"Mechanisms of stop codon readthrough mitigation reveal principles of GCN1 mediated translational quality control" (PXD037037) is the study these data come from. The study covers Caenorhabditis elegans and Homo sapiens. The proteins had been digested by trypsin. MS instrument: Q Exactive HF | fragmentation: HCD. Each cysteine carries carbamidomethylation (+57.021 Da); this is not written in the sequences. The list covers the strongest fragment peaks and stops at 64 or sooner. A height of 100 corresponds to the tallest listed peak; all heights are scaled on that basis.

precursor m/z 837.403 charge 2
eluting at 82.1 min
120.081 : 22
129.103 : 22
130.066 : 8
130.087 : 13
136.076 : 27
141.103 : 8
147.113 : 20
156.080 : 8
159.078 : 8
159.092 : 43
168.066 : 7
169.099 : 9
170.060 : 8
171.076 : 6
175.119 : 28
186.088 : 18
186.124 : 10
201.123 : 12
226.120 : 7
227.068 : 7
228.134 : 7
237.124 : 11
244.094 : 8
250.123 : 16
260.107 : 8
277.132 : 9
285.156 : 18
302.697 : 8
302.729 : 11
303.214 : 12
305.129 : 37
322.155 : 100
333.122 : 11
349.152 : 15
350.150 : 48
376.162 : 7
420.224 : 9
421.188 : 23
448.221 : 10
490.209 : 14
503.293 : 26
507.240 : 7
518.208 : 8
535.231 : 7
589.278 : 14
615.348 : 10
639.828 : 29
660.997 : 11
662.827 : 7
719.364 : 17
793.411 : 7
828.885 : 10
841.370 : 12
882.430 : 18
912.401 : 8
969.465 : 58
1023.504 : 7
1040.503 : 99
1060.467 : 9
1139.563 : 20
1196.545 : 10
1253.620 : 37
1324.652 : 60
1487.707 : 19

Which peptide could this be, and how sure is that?
WYANVASYTDAERK
P(correct): 99%

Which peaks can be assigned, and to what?
y1-H2O+ (129.10), y1-NH3+ (130.09), imm Y (136.08), y1+ (147.11), internal AS (159.08), imm W (159.09), internal AN (186.09), internal ANV (285.16), y2+ (303.21), a2+ (322.16), internal YAN (349.15), b2+ (350.15), b3+ (421.19), internal YANV (448.22), y4+ (503.29), b4-NH3+ (518.21), b4+ (535.23), y12++ (662.83), y6+ (719.36), p-NH3++ (828.89), y7+ (882.43), y8+ (969.47), y9+ (1040.50), y10+ (1139.56), y11+ (1253.62), y12+ (1324.65), y13+ (1487.71)